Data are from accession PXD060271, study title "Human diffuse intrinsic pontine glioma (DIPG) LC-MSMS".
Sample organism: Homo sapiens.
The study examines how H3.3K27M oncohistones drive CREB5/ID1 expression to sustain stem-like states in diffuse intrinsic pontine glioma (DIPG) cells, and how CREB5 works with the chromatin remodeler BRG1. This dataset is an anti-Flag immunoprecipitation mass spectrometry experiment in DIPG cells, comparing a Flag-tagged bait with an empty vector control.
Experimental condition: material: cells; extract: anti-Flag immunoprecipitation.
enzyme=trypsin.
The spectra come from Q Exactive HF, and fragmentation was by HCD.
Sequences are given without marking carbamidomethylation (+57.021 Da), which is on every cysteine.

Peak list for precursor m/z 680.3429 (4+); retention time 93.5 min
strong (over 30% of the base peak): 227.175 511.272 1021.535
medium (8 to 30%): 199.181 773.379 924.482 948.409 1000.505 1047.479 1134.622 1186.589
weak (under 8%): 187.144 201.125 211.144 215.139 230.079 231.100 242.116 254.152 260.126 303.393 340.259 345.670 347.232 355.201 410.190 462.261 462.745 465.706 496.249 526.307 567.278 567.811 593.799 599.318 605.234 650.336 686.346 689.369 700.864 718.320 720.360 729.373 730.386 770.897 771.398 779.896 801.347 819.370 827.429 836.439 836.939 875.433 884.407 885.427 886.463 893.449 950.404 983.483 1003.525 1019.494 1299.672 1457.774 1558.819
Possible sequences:
1) ARDM[+15.9949]DLTEVITGTLWNLSSHDSIK [confident, 99%]
Chemical formula: C116H188N32O41S
Error: +3.5 ppm
Taxon: Homo sapiens
Observed mass: 2717.342 Da
Order taken from the database: A1-D5, S22-K24
Fragment annotation:
260.13,int TGT
347.23,y(3)
410.19,b(7)(2+)
462.26,y(4)
465.71,b(8)-18(2+)
593.80,y(10)(2+)
599.32,y(5)
605.23,b(5)
650.34,y(11)(2+)
686.35,y(6)
700.86,y(12)(2+)
718.32,b(6)
720.36,y(13)-18(2+)
729.37,y(13)(2+)
770.90,y(14)-18(2+)
771.40,y(14)-18(2+) iso1
773.38,y(7)
779.90,y(14)(2+)
819.37,b(7)
827.43,y(15)-18(2+)
836.44,y(15)(2+)
836.94,y(15)(2+) iso1
884.41,b(8)-64
886.46,y(8)
948.41,b(8)
983.48,y(9)-17
1000.51,y(9)
1047.48,b(9)
1186.59,y(10)
1299.67,y(11)